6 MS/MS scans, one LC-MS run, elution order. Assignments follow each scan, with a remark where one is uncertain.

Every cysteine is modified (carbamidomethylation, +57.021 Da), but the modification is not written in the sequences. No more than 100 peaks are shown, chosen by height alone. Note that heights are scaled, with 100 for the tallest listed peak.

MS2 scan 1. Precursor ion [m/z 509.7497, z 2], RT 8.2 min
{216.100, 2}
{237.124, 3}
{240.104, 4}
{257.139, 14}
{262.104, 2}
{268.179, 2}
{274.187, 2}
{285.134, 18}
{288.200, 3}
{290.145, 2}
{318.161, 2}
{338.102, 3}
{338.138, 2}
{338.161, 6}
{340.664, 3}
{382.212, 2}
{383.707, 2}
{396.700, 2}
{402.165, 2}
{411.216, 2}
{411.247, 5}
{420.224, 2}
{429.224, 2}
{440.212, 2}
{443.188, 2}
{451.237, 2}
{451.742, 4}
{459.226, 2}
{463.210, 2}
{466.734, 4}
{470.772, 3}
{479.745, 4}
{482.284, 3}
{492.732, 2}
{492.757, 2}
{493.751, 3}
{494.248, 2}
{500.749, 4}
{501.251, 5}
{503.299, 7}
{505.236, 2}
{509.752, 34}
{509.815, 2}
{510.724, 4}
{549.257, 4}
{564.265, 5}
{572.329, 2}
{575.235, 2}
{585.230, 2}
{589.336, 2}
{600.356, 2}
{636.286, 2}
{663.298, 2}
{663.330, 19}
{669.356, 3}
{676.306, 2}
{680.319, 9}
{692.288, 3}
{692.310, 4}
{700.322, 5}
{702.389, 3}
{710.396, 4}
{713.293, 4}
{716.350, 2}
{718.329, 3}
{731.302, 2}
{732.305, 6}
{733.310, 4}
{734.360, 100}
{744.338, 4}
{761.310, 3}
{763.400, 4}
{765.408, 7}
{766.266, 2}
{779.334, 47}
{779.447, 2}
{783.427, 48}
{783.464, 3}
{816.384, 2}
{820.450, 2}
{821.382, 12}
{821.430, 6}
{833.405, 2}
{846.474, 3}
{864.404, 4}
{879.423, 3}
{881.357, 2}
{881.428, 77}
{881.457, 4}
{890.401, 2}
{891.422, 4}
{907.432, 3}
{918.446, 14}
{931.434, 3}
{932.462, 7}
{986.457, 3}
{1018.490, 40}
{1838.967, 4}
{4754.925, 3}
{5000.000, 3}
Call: HFACSQIR (highly likely)
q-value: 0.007; Neutral mass: 1017.485 Da; Order not fixed by the main ion series: S5-Q6, I7-R8
Fragment matches:
288.200 y2 +IR
503.299 y4 +SQ
663.330 y5 +C
734.360 y6 +A
881.428 y7 +F
285.134 b2 +HF
731.302 b6
716.350 y6-H2O
864.404 y7-NH3
338.161 b3-H2O
585.230 b5-H2O
713.293 b6-H2O
257.139 a2
500.749 p-H2O++
1018.490 p

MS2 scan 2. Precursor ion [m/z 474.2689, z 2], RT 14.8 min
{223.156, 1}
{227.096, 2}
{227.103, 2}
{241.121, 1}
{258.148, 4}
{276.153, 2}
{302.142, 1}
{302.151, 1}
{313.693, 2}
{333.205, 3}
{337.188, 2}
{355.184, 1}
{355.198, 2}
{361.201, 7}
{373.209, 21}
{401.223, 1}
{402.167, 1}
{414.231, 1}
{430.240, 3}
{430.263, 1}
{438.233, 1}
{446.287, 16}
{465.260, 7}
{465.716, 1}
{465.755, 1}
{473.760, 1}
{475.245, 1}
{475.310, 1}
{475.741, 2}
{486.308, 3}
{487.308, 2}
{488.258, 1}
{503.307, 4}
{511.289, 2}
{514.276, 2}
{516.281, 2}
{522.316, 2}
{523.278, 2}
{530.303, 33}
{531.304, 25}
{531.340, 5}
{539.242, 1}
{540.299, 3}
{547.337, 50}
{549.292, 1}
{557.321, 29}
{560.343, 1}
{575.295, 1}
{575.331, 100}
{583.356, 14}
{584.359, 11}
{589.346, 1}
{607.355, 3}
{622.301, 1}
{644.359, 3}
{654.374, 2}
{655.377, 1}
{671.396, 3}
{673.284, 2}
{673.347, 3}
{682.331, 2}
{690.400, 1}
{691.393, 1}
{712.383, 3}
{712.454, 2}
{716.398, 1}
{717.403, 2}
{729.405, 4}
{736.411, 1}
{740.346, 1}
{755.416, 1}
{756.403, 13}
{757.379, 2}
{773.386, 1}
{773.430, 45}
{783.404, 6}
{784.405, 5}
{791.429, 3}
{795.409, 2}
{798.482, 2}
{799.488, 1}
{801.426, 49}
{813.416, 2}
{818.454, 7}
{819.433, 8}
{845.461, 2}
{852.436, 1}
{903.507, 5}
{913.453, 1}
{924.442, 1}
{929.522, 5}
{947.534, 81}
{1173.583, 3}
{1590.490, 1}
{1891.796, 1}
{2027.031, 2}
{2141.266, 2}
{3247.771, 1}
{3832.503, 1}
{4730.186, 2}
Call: RFGLTPEK (highly likely)
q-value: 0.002; Neutral mass: 946.523 Da; Order not fixed by the main ion series: L4-T5
Fragment matches:
276.153 y2 +EK
373.209 y3 +P
644.359 y6 +GLT
791.429 y7 +F
361.201 b3 +RFG
575.331 b5 +LT
801.426 b7 +PE
401.223 b7++
258.148 y2-H2O
355.198 y3-H2O
773.430 y7-H2O
557.321 b5-H2O
654.374 b6-H2O
783.404 b7-H2O
333.205 a3
547.337 a5
465.260 p-H2O++
465.755 p-NH3++
947.534 p
227.103 int(PE)
655.377 b6-H2O iso1
784.405 b7-H2O iso1

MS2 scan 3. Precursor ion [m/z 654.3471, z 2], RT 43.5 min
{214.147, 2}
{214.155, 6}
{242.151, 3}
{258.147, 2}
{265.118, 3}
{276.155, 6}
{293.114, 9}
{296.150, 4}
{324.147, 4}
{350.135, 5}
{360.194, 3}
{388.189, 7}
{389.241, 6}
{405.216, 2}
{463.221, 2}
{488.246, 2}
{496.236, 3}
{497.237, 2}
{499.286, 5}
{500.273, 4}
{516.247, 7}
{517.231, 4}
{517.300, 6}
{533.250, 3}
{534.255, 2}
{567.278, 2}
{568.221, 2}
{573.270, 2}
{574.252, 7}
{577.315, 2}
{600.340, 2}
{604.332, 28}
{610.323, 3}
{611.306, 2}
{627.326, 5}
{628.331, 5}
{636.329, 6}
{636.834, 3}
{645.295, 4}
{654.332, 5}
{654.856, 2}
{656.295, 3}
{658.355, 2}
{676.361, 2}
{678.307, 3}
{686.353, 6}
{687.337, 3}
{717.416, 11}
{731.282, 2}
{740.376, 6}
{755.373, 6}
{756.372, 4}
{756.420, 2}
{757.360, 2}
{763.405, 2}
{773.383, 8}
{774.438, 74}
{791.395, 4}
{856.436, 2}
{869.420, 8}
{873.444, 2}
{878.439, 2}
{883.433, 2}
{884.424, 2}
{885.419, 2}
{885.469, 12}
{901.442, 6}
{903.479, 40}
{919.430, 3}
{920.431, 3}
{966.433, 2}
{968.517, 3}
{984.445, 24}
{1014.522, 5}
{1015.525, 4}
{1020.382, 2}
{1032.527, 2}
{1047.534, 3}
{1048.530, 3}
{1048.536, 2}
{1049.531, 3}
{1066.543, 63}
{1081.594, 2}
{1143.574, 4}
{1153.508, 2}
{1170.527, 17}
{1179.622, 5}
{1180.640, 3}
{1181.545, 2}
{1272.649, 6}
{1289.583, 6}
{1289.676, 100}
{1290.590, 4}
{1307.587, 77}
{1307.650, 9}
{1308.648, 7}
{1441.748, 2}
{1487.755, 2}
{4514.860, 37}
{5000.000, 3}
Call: QLFDSLSIQEK (more likely than not)
Neutral mass: 1306.680 Da
Fragment matches:
276.155 y2 +EK
517.300 y4 +IQ
604.332 y5 +S
717.416 y6 +L
1066.543 y9 +FDS
1179.622 y10 +L
242.151 b2 +QL
791.395 b7
258.147 y2-H2O
499.286 y4-H2O
500.273 y4-NH3
1048.530 y9-H2O
573.270 b5-H2O
574.252 b5-NH3
686.353 b6-H2O
687.337 b6-NH3
773.383 b7-H2O
1014.522 b9-H2O
1143.574 b10-H2O
214.155 a2
763.405 a7
350.135 int(FDS)
463.221 int(LFDS)
1015.525 b9-H2O iso1
1049.531 y9-H2O iso1

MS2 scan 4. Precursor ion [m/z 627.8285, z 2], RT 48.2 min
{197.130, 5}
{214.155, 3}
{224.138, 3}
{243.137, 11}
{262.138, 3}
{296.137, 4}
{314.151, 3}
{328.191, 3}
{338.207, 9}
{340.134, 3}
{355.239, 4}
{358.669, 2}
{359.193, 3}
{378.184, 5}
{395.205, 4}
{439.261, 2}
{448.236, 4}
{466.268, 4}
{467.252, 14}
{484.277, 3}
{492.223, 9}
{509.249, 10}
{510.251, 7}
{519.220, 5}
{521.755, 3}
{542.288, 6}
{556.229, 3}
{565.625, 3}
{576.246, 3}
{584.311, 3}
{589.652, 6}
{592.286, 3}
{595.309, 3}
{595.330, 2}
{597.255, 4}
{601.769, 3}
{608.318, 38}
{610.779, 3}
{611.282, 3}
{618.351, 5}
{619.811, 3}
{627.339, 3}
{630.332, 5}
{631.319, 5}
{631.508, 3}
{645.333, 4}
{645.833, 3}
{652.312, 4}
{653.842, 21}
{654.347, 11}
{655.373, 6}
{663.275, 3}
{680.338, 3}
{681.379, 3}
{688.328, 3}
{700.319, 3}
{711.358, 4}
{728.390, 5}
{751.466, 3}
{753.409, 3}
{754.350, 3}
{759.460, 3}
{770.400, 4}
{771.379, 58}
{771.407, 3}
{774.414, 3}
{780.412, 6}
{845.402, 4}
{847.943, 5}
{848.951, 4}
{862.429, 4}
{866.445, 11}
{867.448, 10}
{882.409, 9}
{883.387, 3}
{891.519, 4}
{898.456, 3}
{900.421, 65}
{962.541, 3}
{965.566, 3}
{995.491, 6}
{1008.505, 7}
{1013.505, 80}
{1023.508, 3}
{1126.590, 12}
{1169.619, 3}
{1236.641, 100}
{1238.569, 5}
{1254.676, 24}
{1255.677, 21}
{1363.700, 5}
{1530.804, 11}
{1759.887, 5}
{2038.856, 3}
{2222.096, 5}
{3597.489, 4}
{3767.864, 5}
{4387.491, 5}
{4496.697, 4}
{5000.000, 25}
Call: QLLEYVNGYR (almost certain)
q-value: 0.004; Neutral mass: 1253.642 Da; Order not fixed by the main ion series: G8-R10
Fragment matches:
395.205 y3 +GYR
509.249 y4 +N
608.318 y5 +V
771.379 y6 +Y
900.421 y7 +E
1013.505 y8 +L
1126.590 y9 +L
355.239 b3 +QLL
484.277 b4 +E
492.223 y4-NH3
754.350 y6-NH3
882.409 y7-H2O
883.387 y7-NH3
995.491 y8-H2O
224.138 b2-H2O
338.207 b3-NH3
466.268 b4-H2O
467.252 b4-NH3
214.155 a2
243.137 int(LE)

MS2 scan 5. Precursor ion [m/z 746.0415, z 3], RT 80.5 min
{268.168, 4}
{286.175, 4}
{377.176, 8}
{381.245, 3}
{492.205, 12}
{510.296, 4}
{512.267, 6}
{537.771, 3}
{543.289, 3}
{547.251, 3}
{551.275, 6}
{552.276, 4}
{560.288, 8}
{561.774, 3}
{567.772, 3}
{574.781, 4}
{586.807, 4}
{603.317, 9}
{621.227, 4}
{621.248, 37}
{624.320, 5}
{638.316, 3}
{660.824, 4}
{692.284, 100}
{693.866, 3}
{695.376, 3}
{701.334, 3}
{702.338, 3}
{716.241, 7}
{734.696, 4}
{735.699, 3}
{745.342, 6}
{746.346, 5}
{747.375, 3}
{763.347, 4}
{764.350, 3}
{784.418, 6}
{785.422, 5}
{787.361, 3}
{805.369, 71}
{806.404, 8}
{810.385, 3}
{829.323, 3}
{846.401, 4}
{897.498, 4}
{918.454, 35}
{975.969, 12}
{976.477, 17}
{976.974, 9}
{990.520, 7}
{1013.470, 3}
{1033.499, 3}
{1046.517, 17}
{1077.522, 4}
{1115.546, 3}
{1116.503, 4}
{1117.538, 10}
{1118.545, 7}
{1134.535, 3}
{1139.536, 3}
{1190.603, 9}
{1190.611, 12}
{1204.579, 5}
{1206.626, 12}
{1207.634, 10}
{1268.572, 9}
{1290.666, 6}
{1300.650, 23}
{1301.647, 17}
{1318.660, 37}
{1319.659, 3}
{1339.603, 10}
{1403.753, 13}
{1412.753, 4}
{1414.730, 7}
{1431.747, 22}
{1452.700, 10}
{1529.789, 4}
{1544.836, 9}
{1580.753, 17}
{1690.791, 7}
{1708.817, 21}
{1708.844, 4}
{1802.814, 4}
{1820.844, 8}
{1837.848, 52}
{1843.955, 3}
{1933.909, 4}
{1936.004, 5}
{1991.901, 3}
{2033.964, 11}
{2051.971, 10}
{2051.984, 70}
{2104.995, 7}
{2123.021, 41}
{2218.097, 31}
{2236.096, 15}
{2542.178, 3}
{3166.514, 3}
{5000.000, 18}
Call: no peptide assigned
Neutral mass: 2235.103 Da

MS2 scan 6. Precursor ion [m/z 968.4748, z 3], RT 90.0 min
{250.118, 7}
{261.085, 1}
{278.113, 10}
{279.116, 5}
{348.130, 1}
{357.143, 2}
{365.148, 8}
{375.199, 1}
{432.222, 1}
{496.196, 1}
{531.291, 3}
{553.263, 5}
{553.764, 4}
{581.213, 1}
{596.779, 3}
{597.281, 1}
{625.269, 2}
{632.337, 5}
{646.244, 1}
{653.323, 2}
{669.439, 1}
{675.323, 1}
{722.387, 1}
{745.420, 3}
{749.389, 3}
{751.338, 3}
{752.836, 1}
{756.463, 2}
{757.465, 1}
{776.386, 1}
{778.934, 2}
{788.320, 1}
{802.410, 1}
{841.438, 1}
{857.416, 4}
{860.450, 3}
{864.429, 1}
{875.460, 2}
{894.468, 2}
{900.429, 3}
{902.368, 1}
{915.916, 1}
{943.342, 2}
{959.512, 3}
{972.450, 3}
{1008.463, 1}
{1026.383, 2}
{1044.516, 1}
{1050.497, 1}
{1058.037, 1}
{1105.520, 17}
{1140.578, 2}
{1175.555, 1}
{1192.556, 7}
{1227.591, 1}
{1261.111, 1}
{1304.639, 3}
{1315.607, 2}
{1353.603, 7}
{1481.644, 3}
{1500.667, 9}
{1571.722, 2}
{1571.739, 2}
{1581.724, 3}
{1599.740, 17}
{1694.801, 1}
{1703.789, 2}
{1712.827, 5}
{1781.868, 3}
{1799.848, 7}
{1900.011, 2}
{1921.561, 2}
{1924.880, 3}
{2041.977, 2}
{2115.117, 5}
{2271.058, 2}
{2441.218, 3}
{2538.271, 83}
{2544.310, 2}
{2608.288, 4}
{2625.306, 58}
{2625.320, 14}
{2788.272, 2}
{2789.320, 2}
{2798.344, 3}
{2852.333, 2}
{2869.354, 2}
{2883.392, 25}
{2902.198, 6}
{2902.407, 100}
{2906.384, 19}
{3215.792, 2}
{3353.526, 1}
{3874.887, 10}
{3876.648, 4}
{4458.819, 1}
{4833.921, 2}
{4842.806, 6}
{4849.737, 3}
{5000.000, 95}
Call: NYSPYYNTIDDLKDQIVDLTVGNNK selected as M+1 (highly likely)
Neutral mass: 2902.403 Da (M+1 peak); Order not fixed by the main ion series: N1-Y2, I9-D11, K13-Q15, N23-K25
Fragment matches:
375.199 y3 +NNK
432.222 y4 +G
531.291 y5 +V
632.337 y6 +T
745.420 y7 +L
860.450 y8 +D
959.512 y9 +V
722.387 y13++
778.934 y14++ +L
1900.011 y17 +IDD
2115.117 y19 +NT
1058.037 y19++
2441.218 y21 +YY
2538.271 y22 +P
2625.306 y23 +S
278.113 b2 +NY
365.148 b3 +S
625.269 b5 +PY
788.320 b6 +Y
902.368 b7 +N
915.916 b15++
972.450 b16++ +I
2271.058 b19 +VDL
1261.111 y22-NH3++
2608.288 y23-NH3
1304.639 y23-NH3++
261.085 b2-NH3
1227.591 b21-NH3++
250.118 a2
2902.407 p

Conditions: The origin of the sample is Adineta vaga. The sample: material: whole animal soluble protein extract. Cleavage enzyme: trypsin. Recorded on timsTOF Pro.